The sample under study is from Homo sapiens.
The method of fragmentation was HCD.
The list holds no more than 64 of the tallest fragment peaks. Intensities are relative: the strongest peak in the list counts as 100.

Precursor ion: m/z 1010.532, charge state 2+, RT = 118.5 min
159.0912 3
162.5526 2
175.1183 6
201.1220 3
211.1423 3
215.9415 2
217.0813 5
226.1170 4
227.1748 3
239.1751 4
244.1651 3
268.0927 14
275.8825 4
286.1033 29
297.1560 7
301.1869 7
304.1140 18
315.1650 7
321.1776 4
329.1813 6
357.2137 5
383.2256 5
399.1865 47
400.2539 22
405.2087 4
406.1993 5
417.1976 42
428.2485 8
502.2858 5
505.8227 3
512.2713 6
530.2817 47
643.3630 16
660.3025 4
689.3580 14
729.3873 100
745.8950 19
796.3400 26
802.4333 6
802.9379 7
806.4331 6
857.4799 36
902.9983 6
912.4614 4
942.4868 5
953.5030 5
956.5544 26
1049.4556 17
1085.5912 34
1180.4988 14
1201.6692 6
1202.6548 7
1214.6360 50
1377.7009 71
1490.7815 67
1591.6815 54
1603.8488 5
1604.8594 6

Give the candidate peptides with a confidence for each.
DTSLILYEEVKPNLTER (prob. 99%)

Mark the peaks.
175.12 y1; 201.12 internal SL; 217.08 b2; 227.17 internal LI; 286.10 b3-H2O; 304.11 b3; 329.18 internal NLT; 357.21 internal EVK; 399.19 b4-H2O; 405.21 y3; 406.20 internal LYE; 417.20 b4; 502.29 a5; 512.27 b5-H2O; 530.28 b5; 643.36 b6; 689.36 y11²⁺; 729.39 y6; 745.90 y12²⁺; 802.43 y13²⁺; 802.94 y13²⁺ isotope; 806.43 b7; 857.48 y7; 956.55 y8; 1085.59 y9; 1214.64 y10; 1377.70 y11; 1490.78 y12; 1603.85 y13; 1604.86 y13 isotope

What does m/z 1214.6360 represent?
m/z 1214.6360 is y10: the last 10 residues (EEVKPNLTER), charge 1+.